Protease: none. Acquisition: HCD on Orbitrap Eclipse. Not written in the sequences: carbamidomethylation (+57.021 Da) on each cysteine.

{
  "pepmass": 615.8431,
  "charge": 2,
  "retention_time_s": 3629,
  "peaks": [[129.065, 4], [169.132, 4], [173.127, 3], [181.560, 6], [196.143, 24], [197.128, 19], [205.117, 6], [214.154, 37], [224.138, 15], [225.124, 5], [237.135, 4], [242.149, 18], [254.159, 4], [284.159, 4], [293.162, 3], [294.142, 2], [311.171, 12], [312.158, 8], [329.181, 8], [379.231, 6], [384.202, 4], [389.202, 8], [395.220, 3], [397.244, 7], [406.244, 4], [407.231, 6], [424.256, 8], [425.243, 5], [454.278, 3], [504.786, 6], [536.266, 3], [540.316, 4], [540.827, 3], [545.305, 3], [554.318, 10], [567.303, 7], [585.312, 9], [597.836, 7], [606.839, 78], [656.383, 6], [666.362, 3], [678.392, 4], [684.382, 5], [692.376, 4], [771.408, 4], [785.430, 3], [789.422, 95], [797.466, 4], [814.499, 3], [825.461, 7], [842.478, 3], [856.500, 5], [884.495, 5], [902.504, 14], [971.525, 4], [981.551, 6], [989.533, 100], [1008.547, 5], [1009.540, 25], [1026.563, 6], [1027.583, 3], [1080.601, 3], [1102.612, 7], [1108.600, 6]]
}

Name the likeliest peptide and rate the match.
QLSLPRFPSVS
Assignment confidence: 99%

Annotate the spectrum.
989.533 y9 | 789.422 y7 | 606.839 precursor-H2O^2 | 214.154 a2 | 1009.540 b9-NH3 | 242.149 b2 | 224.138 b2-H2O | 902.504 y8 | 311.171 b3-H2O | 554.318 b10-H2O^2 | 585.312 internal-PRFPS | 424.256 b4-H2O | 329.181 b3 | 312.158 b3-NH3 | 389.202 y4 | 825.461 b7-NH3 | 1102.612 y10 | 1108.600 b10-NH3 | 205.117 y2 | 1026.563 b9 | 504.786 b9-H2O^2 | 684.382 internal-PRFPSV | 225.124 b2-NH3 | 425.243 b4-NH3 | 884.495 y8-H2O | 1008.547 b9-H2O | 678.392 b6-NH3 | 771.408 y7-H2O | 284.159 internal-PSV | 692.376 y6 | 971.525 y9-H2O | 254.159 internal-PR | 536.266 y5 | 395.220 y7^2 | 454.278 internal-SLPR | 842.478 b7